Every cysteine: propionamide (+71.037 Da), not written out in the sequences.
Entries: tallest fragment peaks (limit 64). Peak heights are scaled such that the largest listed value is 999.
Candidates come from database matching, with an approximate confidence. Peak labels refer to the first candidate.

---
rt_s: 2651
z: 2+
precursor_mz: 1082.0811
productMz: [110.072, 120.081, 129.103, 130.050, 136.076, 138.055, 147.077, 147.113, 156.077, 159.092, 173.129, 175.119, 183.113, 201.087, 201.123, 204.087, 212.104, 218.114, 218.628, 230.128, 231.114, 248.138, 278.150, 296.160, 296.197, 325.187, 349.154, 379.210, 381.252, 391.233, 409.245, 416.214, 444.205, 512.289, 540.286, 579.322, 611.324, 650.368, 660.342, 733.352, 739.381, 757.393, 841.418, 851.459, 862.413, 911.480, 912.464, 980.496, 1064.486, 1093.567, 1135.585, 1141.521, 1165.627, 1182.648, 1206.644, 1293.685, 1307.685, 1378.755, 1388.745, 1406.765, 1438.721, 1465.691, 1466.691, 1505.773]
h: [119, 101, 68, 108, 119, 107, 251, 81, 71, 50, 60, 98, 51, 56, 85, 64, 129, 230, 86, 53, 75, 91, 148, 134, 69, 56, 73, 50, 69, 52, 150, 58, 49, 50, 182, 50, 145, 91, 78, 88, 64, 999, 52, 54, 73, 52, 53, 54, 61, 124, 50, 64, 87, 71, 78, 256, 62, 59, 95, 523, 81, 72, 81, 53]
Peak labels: 147.08 is y(1)+; 218.11 is y(2)+; 349.15 is y(3)+; 660.34 is y(6)+; 757.39 is y(7)+; 1135.59 is y(10)+; 201.12 is b(2)+; 1165.63 is b(12)+; 1293.69 is b(13)+; 1406.77 is b(14)+; 851.46 is b(17)++; 130.05 is y(1)-NH3+; 201.09 is y(2)-NH3+; 739.38 is y(7)-H2O+; 183.11 is b(2)-H2O+; 296.20 is b(3)-H2O+; 911.48 is b(10)-H2O+; 1388.75 is b(14)-H2O+; 173.13 is a(2)+; 278.15 is int(PPT-H2O); 296.16 is int(PPT); 379.21 is int(HQL); 409.25 is int(LPPT); 540.29 is int(PPTLM); 611.32 is int(PPTLMA); 110.07 is Imm-H
Suggested sequence: VTLGGTDLATVHQLPPTLMAQ
Estimated confidence: 98%
Modified residues: none; Elemental formula: C95H159N25O30S; Calculated mass: 2162.1405 Da; Bonds covered: 10 of 20; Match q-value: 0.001; Precursor neutral mass: 2162.148 Da

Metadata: The digest was prepared with trypsin. Note that the instrument was Q Exactive.